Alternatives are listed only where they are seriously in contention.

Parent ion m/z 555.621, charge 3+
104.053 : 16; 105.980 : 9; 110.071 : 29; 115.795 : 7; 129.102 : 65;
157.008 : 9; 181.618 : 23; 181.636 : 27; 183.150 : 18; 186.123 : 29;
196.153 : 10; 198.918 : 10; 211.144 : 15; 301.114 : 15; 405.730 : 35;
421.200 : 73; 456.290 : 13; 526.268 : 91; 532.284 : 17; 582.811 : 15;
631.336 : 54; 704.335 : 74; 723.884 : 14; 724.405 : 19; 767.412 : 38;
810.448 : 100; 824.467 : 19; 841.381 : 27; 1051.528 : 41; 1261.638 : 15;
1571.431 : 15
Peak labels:
* 526.268 = y10++
* 704.335 = y7
* 421.200 = y8++
* 631.336 = y12++
* 1051.528 = y10
* 767.412 = y15++
* 110.071 = H immonium
* 186.123 = int GK
* 841.381 = y8
* 824.467 = b8
* 183.150 = int PL-CO
* 532.284 = y5
* 104.053 = M immonium
* 211.144 = int PL
* 582.811 = y11++
* 723.884 = y14++
Possible identities:
  MSGKPLPIHGDGSNVR [0.99]
Modified residues: none
Formula: C70H117N23O22S
Monoisotopic mass: 1663.8464 Da
Intensity explained: 60%
Backbone bonds with an ion: 8 of 15
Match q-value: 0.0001
Protein's organism: Arabidopsis thaliana
Observed mass: 1663.841 Da
Specificity: one end was not made by the enzyme

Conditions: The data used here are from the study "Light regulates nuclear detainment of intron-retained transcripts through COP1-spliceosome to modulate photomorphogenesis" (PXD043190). Species of origin: Arabidopsis thaliana. Conditions of this sample: genotype: DCS3 overexpression (HA tag); treatment: immunoprecipitation bait DCS3 (HA tag). Digestion was done with trypsin. Which instrument and fragmentation? Orbitrap Fusion and HCD.